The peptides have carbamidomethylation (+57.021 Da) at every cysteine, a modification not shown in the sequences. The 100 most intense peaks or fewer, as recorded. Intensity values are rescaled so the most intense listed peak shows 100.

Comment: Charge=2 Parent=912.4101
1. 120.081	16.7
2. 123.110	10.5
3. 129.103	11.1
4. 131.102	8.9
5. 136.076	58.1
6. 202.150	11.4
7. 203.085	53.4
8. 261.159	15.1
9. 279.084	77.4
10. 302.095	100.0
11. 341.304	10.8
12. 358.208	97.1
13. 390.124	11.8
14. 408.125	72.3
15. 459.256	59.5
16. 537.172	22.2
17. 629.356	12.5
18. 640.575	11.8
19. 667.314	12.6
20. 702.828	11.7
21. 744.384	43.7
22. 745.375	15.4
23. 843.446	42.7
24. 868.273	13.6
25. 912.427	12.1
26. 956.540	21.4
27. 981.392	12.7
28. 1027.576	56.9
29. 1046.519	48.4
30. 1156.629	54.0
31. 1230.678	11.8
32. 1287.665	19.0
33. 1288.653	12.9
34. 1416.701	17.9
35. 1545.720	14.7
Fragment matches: 129.10 y1-H2O; 261.16 y2; 279.08 b2; 358.21 y3; 408.13 b3; 459.26 y4; 537.17 b4; 629.36 y6; 744.38 y7; 843.45 y8; 868.27 b7; 956.54 y9; 981.39 b8; 1027.58 y10; 1156.63 y11; 1287.67 y12; 1416.70 y13; 1545.72 y14
Putative peptide: M(ox)MEEMEAIVDAVTPNK
Reliability: weak
Competing matches: MM(ox)EEMEAIVDAVTPNK - weak
The doubt is over which residue is modified.

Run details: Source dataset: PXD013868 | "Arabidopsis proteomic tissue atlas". This sample is of Arabidopsis thaliana origin. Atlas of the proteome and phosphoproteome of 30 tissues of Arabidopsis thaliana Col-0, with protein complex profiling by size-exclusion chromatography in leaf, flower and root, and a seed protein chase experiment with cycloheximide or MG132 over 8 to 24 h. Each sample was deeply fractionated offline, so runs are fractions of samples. The proteins had been digested by trypsin. Run on Q Exactive HF, fragmented with HCD.